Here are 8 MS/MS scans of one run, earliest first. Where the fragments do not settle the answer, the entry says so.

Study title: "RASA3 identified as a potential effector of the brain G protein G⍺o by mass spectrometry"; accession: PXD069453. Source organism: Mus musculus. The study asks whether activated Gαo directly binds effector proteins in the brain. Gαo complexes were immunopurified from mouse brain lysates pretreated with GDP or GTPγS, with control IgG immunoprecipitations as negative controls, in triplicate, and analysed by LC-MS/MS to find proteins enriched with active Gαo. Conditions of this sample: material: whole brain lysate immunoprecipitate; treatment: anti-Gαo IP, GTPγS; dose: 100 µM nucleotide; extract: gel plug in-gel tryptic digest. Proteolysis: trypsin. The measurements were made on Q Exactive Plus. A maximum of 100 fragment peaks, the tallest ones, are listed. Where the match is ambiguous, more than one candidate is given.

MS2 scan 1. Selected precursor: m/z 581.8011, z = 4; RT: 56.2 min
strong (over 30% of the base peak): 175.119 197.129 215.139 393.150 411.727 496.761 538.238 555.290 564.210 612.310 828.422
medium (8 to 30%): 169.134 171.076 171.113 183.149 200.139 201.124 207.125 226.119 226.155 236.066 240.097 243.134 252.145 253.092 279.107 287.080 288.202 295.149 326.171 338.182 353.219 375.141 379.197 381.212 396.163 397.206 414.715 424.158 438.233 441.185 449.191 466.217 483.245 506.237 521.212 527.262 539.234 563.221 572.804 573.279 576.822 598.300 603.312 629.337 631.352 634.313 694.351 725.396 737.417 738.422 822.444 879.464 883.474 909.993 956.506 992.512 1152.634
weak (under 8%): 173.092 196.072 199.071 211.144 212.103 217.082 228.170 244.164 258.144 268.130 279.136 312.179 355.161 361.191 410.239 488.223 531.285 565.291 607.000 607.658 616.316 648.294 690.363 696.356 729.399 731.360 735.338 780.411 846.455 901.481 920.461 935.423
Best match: [Delta:H(2)C(2)]-DHNIPQESPKPVKPQGELER, outside chance, 30% or another sequence or form, favoured, 70%
Peak assignments:
  175.119 y1
  279.107 b2
  375.141 b3-H2O
  393.150 b3
  414.715 y7++
  488.223 b4-H2O
  506.237 b4
  576.822 y10++
  603.312 y5
  607.000 y16+++
  731.360 b6
  828.422 y7
  901.481 y16-NH3++
  909.993 y16++
  956.506 y8
  1152.634 y10

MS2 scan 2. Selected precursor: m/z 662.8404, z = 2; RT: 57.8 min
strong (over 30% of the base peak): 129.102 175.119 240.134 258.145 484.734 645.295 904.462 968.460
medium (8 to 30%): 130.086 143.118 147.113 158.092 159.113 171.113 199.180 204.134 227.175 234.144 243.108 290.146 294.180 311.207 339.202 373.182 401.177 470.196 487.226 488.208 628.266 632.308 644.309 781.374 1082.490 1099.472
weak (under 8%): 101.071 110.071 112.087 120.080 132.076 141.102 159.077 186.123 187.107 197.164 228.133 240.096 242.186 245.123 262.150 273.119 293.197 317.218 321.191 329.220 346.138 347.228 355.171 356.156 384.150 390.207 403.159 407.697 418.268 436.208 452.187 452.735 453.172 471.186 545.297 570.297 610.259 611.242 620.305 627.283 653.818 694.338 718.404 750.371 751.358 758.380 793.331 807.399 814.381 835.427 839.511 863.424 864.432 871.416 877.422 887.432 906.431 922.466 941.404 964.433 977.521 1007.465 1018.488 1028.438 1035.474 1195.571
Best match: KLC[Carbamidomethyl]SSC[Carbamidomethyl]GLTLGK at M+1, secure, 99%
Modified residues: carbamidomethylation on C3 and carbamidomethylation on C6 | Share of listed intensity explained: 21% | Backbone bonds with an ion: 9 of 11 | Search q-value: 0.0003 | From protein: LIM and calponin homology domains-containing protein 1 (Limch1, Q3UH68)
Peak assignments:
  129.102 y1-H2O
  130.086 y1-NH3
  147.113 y1
  186.123 y2-H2O
  187.107 y2-NH3
  204.134 y2
  242.186 b2
  317.218 y3
  418.268 y4
  452.735 y9-H2O++
  793.331 b7
  835.427 y8
  904.462 y9-H2O
  922.466 y9
  1007.465 b9
  1082.490 y10
  1195.571 y11

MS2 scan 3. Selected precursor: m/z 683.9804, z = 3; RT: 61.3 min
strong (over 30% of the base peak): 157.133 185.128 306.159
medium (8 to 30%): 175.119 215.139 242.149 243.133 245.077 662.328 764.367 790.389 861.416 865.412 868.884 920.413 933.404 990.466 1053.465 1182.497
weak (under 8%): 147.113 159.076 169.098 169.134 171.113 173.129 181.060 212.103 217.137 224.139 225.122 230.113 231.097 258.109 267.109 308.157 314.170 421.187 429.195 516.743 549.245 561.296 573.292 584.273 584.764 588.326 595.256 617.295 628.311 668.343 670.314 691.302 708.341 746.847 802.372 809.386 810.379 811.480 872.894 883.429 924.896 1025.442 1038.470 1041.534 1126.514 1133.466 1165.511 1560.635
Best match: ALEDETKNHEAQIQDMR with a sodium ion in place of a proton (+21.982 Da); the site is not settled, probable, 90%
From protein: Myosin-10 (Myh10, Q61879)
Peak assignments:
  157.133 a2
  175.119 y1
  185.128 b2
  215.139 int. LE-CO
  225.122 int. LE-H2O
  231.097 int. ET
  242.149 int. QI
  243.133 int. LE
  245.077 int. ED
  306.159 y2
  314.170 b3
  421.187 y3
  429.195 b4
  549.245 y4
  595.256 b10++
  662.328 y5
  746.847 y12++
  790.389 y6
  802.372 y13-H2O++
  861.416 y7
  868.884 y14++
  872.894 b15++
  924.896 y15-NH3++
  933.404 y15++

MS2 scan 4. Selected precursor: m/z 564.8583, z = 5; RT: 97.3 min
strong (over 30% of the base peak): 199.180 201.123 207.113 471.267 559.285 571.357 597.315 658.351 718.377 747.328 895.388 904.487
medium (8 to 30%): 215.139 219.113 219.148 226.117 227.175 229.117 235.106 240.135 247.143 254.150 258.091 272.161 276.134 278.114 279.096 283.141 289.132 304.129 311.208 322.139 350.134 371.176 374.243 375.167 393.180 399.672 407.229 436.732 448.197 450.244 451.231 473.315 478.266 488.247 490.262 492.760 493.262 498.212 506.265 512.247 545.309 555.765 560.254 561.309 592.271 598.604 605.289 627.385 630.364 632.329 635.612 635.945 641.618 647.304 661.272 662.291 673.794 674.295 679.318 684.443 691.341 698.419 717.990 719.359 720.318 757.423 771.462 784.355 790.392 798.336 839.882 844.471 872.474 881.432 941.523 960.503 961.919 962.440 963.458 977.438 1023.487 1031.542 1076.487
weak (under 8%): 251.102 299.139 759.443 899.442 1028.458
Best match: LSAYAYDIEDGKFYC[Carbamidomethyl]KPHYC[Carbamidomethyl]YR at M+1, secure, 99%
Modified residues: carbamidomethylation on C15 and carbamidomethylation on C20 | Share of listed intensity explained: 31% | Backbone bonds with an ion: 15 of 21 | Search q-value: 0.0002 | From protein: [F-actin]-monooxygenase MICAL3 (Mical3, Q8CJ19)
Peak assignments:
  201.123 b2
  254.150 b3-H2O
  272.161 b3
  299.139 y6+++
  304.129 int. SAY-H2O
  322.139 int. SAY
  350.134 int. AYD
  393.180 int. SAYA
  399.672 y5++
  448.197 y6++
  478.266 a5
  488.247 b5-H2O
  498.212 y3
  506.265 b5
  512.247 y7++
  560.254 y12+++
  592.271 y8++
  598.604 y13+++
  641.618 y14+++
  661.272 y4
  673.794 y9++
  674.295 y9++ isotope
  679.318 y15+++
  747.328 y10++
  784.355 b7
  798.336 y5
  839.882 y12++
  895.388 y6
  961.919 y14++
  1023.487 y7

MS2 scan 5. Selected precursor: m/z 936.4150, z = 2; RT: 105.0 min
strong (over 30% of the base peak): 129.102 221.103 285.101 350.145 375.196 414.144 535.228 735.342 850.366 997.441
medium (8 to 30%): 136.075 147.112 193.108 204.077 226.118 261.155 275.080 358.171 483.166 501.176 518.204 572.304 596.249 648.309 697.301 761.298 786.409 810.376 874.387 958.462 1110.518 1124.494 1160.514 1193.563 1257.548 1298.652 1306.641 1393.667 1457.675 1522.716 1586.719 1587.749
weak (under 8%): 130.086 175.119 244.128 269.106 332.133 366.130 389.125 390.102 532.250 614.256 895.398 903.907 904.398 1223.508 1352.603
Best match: M[Oxidation]HESMKLFDSIC[Carbamidomethyl]NNK at M+2, probable, 90%
Modified residues: oxidation on M1 and carbamidomethylation on C12 | Share of listed intensity explained: 61% | Backbone bonds with an ion: 12 of 14 | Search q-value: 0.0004
Peak assignments:
  129.102 y1-H2O
  130.086 y1-NH3
  147.112 y1
  221.103 b2-CH4SO
  244.128 y2-NH3
  261.155 y2
  275.080 int. C[Carbamidomethyl]N
  285.101 b2
  350.145 b3-CH4SO
  358.171 y3-NH3
  375.196 y3
  389.125 int. C[Carbamidomethyl]NN
  414.144 b3
  483.166 b4-H2O
  501.176 b4
  518.204 y4-NH3
  535.228 y4
  648.309 y5
  735.342 y6
  850.366 y7
  997.441 y8
  1110.518 y9

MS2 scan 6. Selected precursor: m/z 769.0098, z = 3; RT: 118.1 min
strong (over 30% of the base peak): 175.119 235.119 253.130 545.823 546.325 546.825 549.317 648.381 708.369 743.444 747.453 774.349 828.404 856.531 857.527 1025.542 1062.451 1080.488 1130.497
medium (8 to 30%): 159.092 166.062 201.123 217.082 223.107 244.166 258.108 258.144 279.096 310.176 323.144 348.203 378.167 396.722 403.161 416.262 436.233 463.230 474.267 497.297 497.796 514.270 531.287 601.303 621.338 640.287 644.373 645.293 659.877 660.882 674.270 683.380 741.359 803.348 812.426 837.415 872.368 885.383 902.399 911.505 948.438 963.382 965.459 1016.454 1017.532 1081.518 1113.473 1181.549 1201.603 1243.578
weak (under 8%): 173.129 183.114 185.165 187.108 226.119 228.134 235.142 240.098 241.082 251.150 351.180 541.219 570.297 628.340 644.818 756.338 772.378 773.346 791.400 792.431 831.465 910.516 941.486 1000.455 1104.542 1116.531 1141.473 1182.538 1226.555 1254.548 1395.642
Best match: SW[Oxidation]HNVYC[Carbamidomethyl]VINNQEMGFYK, favoured, 70% or another sequence or form, outside chance, 30%
Peak assignments:
  159.092 imm(W)
  310.176 y2
  514.270 y4
  541.219 b4
  640.287 b5
  645.293 b10++
  756.338 y6-H2O
  774.349 y6
  803.348 b6
  885.383 y7-NH3
  902.399 y7
  963.382 b7
  1016.454 y8
  1062.451 b8
  1113.473 y9-NH3
  1130.497 y9
  1226.555 y10-NH3
  1243.578 y10

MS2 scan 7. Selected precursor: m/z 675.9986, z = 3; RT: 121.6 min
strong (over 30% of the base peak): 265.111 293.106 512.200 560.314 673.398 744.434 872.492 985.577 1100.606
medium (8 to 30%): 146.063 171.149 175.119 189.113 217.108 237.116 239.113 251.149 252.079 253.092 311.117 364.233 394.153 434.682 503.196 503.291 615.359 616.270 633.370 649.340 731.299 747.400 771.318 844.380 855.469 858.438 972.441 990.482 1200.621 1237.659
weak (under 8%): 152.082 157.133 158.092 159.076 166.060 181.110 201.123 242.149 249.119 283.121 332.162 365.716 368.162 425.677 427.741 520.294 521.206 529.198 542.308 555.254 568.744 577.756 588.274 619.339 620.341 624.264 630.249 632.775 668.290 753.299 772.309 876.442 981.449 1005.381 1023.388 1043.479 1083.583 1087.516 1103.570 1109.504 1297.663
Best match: [Delta:H(2)C(2)]-M[Oxidation]HTTFEHDIQALGTQVR, probable, 85% or another sequence or form, outside chance, 15%
Modified residues: an acetaldehyde adduct on the N-terminus and oxidation on M1 | Mass error: +0.1 ppm | Share of listed intensity explained: 60% | Backbone bonds with an ion: 10 of 16 | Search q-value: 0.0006 | From protein: Spectrin beta chain, non-erythrocytic 1 (Sptbn1, Q62261)
Peak assignments:
  146.063 a1
  158.092 y1-NH3
  159.076 int. GT
  175.119 y1
  239.113 int. HT
  242.149 int. IQ
  253.092 int. HD
  283.121 a2
  293.106 b2-H2O
  311.117 b2
  394.153 b3-H2O
  427.741 y8-H2O++
  503.291 y4
  512.200 b8-H2O++
  521.206 b8++
  542.308 y5-H2O
  560.314 y5
  568.744 b9-H2O++
  619.339 y11++
  632.775 b10-H2O++
  668.290 b11-H2O++
  673.398 y6
  744.434 y7
  771.318 b6-H2O
  855.469 y8-NH3
  858.438 y15++
  872.492 y8
  985.577 y9
  1023.388 b8-H2O
  1083.583 y10-NH3
  1100.606 y10
  1237.659 y11

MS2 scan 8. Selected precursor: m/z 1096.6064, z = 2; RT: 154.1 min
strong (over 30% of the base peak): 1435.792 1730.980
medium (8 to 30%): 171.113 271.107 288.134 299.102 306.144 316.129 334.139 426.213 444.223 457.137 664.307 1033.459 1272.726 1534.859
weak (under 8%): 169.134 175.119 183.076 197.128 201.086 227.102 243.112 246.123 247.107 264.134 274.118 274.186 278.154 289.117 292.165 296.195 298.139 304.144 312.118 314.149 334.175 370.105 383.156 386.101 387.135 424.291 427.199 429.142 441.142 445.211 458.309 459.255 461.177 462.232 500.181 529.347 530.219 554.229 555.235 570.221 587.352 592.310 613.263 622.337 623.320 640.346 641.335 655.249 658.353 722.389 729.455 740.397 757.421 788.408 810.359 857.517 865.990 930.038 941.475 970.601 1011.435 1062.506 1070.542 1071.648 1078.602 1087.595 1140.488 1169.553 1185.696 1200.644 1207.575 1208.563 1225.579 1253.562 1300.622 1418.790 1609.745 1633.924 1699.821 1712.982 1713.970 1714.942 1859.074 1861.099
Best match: [Acetyl]-QYKPVVYSNTIQSLAAIVR, favoured, 70% or another sequence or form, outside chance, 30%
Peak assignments:
  169.134 int. PV-CO
  175.119 y1
  197.128 int. PV
  274.186 y2
  292.165 int. YK
  296.195 int. PVV
  306.144 a2
  316.129 b2-H2O
  334.139 b2
  424.291 int. KPVV
  444.223 b3-H2O
  445.211 b3-NH3
  458.309 y4
  459.255 int. PVVY
  462.232 b3
  529.347 y5
  640.346 b5-H2O
  641.335 b5-NH3
  658.353 b5
  729.455 y7
  740.397 b6-NH3
  757.421 b6
  857.517 y8
  865.990 y16++
  930.038 y17++
  970.601 y9
  1071.648 y10
  1087.595 parent-H2O++
  1185.696 y11
  1272.726 y12
  1435.792 y13
  1534.859 y14
  1633.924 y15
  1712.982 y16-H2O
  1713.970 y16-NH3
  1730.980 y16
  1859.074 y17